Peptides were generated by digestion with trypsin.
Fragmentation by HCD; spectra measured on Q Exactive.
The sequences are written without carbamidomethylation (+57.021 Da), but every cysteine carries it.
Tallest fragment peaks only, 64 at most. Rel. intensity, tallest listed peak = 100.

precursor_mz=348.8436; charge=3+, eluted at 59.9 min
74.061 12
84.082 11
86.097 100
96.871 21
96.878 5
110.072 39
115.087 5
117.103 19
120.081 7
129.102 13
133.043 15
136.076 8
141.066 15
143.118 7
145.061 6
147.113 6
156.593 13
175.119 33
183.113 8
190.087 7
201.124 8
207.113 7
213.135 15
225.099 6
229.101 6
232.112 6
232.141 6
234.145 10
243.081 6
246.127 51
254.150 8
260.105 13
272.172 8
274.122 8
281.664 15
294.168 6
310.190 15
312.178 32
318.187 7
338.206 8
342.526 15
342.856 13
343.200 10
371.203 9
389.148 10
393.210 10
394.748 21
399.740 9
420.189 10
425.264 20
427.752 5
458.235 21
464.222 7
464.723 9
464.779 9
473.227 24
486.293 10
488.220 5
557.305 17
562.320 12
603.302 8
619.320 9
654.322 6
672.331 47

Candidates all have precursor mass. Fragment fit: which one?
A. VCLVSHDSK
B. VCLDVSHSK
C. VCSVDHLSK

Candidate B, VCLDVSHSK. b and y ions matched in the spectrum: 7 for A, 11 for B and 6 for C.

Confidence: 99%
Peak annotations:
* 86.097 = immonium L/I
* 672.331 = y(6)
* 110.072 = immonium H
* 473.227 = y(8) 2+
* 458.235 = y(4)
* 557.305 = y(5)
* 133.043 = immonium C(cam)
* 260.105 = b(2)
* 129.102 = y(1)-H2O
* 74.061 = y(1) 2+
* 84.082 = immonium K-NH3
* 389.148 = internal-CLD
* 393.210 = y(7) 2+
* 234.145 = y(2)
* 371.203 = y(3)
* 464.222 = y(8)-H2O 2+
* 232.112 = a(2)
* 654.322 = y(6)-H2O
* 147.113 = y(1)
* 488.220 = b(4)